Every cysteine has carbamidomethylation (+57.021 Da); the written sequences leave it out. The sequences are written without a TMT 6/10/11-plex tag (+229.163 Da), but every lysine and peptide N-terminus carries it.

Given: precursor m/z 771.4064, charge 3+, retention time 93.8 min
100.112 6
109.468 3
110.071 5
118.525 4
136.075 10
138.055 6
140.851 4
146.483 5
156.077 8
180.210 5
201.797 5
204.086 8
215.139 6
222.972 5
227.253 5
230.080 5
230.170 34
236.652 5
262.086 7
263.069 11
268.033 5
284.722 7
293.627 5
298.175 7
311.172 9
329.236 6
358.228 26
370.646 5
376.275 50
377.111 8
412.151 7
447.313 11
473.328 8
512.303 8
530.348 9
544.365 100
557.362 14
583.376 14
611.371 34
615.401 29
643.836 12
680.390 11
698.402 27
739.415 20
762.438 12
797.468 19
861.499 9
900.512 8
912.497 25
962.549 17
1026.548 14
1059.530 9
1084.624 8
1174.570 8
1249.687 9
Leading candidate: GAPGVSVDM[+15.9949]NITYM[+15.9949]APAK
Conf.: near certain, 99%
Calculated mass: 2311.1958 Da; Error: +0.7 ppm; Matched intensity: 69%; Taxon: Felis catus; Neutral mass: 2311.197 Da; Order taken from the database: G1-A2, P3-G4, N10-I11, T12-Y13
Labelled peaks:
376.275 y1
447.313 y2
544.365 y3
615.401 y4
762.438 y5
1026.548 y7
358.228 b2
512.303 b4
611.371 b5
698.402 b6
797.468 b7
912.497 b8
1059.530 b9
861.499 y6-64
962.549 y7-64
680.390 b6-18
583.376 a5
215.139 internal IT
262.086 internal M[+15.9949]N
263.069 internal DM[+15.9949]
377.111 internal DM[+15.9949]N
412.151 internal TYM[+15.9949]
136.075 Imm-Y
230.170 whole tag

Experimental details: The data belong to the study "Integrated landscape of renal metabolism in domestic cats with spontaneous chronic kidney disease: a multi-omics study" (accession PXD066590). This one is from Felis catus. Conditions of this sample: material: kidney cortex. Proteins were digested with trypsin. Instrument of acquisition: Orbitrap Fusion Lumos.